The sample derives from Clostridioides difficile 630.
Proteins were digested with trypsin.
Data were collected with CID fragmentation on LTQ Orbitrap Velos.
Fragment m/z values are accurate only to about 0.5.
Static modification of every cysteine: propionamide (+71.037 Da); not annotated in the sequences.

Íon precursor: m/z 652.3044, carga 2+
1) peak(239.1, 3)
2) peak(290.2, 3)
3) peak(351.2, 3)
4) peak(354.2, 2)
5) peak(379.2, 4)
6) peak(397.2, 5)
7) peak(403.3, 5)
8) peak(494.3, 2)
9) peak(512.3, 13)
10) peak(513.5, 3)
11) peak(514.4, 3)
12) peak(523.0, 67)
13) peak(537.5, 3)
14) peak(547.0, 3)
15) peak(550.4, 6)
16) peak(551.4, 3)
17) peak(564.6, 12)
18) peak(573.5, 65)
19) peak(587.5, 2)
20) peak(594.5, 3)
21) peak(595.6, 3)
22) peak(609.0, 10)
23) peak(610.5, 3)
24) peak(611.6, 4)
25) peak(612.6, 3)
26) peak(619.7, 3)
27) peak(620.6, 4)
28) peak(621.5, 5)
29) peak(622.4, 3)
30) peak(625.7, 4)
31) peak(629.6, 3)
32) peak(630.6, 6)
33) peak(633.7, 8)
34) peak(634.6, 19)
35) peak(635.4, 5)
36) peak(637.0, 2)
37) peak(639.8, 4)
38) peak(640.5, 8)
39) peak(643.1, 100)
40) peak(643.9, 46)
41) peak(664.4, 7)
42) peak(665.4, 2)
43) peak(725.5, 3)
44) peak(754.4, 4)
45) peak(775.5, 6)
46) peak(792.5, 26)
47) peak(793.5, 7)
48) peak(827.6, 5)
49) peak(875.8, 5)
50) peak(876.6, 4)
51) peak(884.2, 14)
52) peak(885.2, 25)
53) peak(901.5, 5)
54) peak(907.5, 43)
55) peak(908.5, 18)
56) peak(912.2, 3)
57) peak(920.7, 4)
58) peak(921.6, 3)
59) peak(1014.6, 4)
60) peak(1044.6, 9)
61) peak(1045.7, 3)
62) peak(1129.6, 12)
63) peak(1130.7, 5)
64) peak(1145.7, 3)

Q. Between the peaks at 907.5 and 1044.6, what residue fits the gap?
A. The distance between the peaks is 137.1, which fits the residue mass of histidine (H), 137.1.

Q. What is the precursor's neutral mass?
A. Using (m/z − 1.00728) × 2, the mass is 1302.594 Da.

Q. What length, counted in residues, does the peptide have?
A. Residues: 11.

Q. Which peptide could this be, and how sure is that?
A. SATHDQNFLDR (0.99)

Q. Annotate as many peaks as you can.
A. 290.2 (y_2) | 379.2 (b_4-H2O) | 397.2 (b_4) | 403.3 (y_3) | 494.3 (b_5-H2O) | 512.3 (b_5) | 513.5 (b_5 isotope) | 523.0 (y_8++) | 550.4 (y_4) | 564.6 (y_9-H2O++) | 573.5 (y_9++) | 609.0 (y_10++) | 643.1 (precursor-H2O++) | 664.4 (y_5) | 665.4 (y_5 isotope) | 754.4 (b_7) | 775.5 (y_6-NH3) | 792.5 (y_6) | 793.5 (y_6 isotope) | 901.5 (b_8) | 907.5 (y_7) | 908.5 (y_7 isotope) | 1014.6 (b_9) | 1044.6 (y_8) | 1045.7 (y_8 isotope) | 1129.6 (b_10) | 1130.7 (b_10 isotope) | 1145.7 (y_9)